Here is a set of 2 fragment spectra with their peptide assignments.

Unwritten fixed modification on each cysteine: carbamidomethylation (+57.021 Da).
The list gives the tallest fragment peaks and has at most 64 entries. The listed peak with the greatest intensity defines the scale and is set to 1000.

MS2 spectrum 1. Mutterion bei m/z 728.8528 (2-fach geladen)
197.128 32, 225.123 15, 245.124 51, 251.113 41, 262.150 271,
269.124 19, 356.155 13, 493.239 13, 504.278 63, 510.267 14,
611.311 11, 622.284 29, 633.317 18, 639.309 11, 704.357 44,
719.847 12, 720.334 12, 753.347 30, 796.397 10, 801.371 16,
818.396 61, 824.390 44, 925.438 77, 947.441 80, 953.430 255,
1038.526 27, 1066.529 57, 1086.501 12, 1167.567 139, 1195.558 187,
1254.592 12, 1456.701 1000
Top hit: [-17.0265]-QLERENAELESR
Confidence: 99%
Other contenders: nothing close
Explained intensity: 93% | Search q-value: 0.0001 | Protein match: Keratin, type I cuticular Ha6 (KRT36, O76013)
Ions assigned: {"y2": 262.150, "y4": 504.278, "y5": 633.317, "y6": 704.357, "y7": 818.396, "y8": 947.441, "b2": 225.123, "b4": 510.267, "b5": 639.309, "b6": 753.347, "b7": 824.390, "b8": 953.430, "b10": 1195.558, "y2-NH3": 245.124, "y7-NH3": 801.371, "b4-NH3": 493.239, "b5-NH3": 622.284, "a2": 197.128, "a5": 611.311, "a7": 796.397, "a8": 925.438, "a10": 1167.567, "precursor-H2O(2+)": 719.847, "precursor-NH3(2+)": 720.334, "precursor": 1456.701}

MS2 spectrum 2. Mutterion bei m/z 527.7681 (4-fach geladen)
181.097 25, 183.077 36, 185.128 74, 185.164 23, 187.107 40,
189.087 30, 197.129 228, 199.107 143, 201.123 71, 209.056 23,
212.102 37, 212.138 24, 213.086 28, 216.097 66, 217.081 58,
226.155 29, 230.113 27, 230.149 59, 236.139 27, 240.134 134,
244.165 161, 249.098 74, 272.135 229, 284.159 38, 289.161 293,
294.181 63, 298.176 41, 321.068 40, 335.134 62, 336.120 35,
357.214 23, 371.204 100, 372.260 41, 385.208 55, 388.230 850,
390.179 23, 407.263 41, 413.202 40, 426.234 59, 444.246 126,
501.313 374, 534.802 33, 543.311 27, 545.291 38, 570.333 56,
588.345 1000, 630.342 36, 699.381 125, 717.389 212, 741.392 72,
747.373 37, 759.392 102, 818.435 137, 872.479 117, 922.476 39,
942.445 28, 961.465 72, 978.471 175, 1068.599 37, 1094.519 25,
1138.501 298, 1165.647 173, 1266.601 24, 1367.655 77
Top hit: TPVSEKVTKCCTESLVNR
Confidence: 99%
Other contenders: nothing close
Explained intensity: 70% | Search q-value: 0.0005 | Protein match: Albumin (ALB, P02769)
Ions assigned: {"y2": 289.161, "y3": 388.230, "y4": 501.313, "y5": 588.345, "y6": 717.389, "y7": 818.435, "y8": 978.471, "y9": 1138.501, "y10": 1266.601, "b2": 199.107, "b3": 298.176, "b4": 385.208, "y2-NH3": 272.135, "y5-H2O": 570.333, "y6-H2O": 699.381, "b2-H2O": 181.097, "a4": 357.214, "int(VS)": 187.107, "int(SE-CO)": 189.087, "int(PV)": 197.129, "int(VT)": 201.123, "int(TK-H2O)": 212.138, "int(SE)": 217.081, "int(TK)": 230.149, "int(PVS)": 284.159, "int(CC)": 321.068, "int(TKC)": 390.179, "int(PVSE)": 413.202, "int(VSEK)": 444.246}

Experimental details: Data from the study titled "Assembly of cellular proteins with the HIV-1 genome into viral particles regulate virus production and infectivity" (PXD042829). The sample under study is from Homo sapiens. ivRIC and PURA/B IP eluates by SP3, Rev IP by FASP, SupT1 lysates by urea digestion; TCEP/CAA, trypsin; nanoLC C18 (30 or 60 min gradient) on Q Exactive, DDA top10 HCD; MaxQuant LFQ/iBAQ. Protease used: trypsin. Note that the instrument was Q Exactive. Where isotope peaks gave a fragment's charge, it was converted to its singly charged m/z.